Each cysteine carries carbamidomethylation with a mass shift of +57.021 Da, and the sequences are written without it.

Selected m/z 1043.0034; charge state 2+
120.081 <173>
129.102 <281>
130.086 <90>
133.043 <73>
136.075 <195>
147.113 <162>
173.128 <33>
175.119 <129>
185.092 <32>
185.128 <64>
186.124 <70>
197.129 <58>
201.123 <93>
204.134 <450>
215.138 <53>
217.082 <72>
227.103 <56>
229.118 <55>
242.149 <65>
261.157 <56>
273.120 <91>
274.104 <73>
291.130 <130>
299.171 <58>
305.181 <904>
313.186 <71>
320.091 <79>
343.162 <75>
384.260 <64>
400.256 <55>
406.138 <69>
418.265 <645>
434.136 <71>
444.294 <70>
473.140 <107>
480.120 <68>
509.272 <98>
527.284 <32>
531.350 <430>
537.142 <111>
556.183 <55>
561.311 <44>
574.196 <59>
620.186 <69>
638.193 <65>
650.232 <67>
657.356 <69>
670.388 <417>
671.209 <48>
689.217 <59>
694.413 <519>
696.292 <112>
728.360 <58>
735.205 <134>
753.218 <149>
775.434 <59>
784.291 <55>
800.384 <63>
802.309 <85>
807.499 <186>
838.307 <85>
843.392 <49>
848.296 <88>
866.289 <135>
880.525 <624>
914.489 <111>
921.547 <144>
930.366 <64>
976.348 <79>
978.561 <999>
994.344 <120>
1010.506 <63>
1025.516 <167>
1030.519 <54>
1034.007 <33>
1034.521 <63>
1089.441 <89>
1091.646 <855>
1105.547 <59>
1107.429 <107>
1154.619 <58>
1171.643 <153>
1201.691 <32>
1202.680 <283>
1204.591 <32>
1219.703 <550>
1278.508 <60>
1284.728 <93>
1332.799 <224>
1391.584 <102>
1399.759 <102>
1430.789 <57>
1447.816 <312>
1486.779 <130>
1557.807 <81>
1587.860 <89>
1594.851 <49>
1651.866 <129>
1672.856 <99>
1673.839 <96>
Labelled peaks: no ion series assigned
Possible peptides: unidentified
Measured neutral mass: 2083.992 Da

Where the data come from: Digestion protease: trypsin. These are HCD spectra.